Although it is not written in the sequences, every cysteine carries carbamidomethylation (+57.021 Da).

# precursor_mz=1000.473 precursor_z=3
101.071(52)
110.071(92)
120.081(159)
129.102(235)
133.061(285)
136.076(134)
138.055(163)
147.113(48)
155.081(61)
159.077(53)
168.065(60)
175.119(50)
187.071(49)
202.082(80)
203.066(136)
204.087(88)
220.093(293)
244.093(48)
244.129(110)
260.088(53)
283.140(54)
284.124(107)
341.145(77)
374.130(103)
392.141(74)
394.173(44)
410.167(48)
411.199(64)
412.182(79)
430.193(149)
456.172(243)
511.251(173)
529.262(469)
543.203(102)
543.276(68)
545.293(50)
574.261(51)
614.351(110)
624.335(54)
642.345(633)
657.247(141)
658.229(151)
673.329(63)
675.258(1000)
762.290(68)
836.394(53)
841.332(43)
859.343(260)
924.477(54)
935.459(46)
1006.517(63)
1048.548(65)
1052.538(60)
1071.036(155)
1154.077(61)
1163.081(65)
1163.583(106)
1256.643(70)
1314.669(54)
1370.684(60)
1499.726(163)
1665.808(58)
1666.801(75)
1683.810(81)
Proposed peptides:
#1 ADDKVLPGQQYVYVLHANEPSPGEGDSN (prob. 0.99)
Chemical formula: C130H195N35O47 | Theoretical neutral mass: 2998.3945 Da | Backbone bonds with an ion: 14 of 27 | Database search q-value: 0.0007 | Source protein: Ceruloplasmin (Cp, Q61147) | Protein positions: 145-172 | Measured neutral mass: 2998.397 Da | Stretches of unproven order: A1-D2, D3-K4, P7-Q9, Y11-V12, Y13-N18, P22-E24, G25-D26
Assigned peaks:
* 133.061 = y1
* 220.093 = y2
* 392.141 = y4
* 675.258 = y7
* 762.290 = y8
* 859.343 = y9
* 187.071 = b2
* 430.193 = b4
* 529.262 = b5
* 642.345 = b6
* 924.477 = b9
* 1052.538 = b10
* 1314.669 = b12
* 1006.517 = b18^2+
* 1071.036 = b19^2+
* 1163.081 = b21^2+
* 202.082 = y2-18
* 203.066 = y2-17
* 374.130 = y4-18
* 657.247 = y7-18
* 658.229 = y7-17
* 841.332 = y9-18
* 412.182 = b4-18
* 511.251 = b5-18
* 624.335 = b6-18
* 1154.077 = b21-18^2+
* 159.077 = a2
* 614.351 = a6
* 155.081 = PG internal
* 244.093 = NE internal
* 244.129 = DK internal
* 260.088 = GDS internal
* 283.140 = PGQ internal
* 284.124 = PGE internal
* 341.145 = NEP internal
* 411.199 = PGQQ internal
* 456.172 = PGEGD internal
* 543.203 = PGEGDS internal
* 574.261 = PGQQY internal
* 673.329 = PGQQYV internal
* 101.071 = immonium Q
* 110.071 = immonium H
* 136.076 = immonium Y
* 1163.583 = b21^2+ M+1

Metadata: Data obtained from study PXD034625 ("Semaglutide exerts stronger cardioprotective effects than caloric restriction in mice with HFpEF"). Taxon: Mus musculus. The protease here was trypsin. Note that fragmentation was by HCD.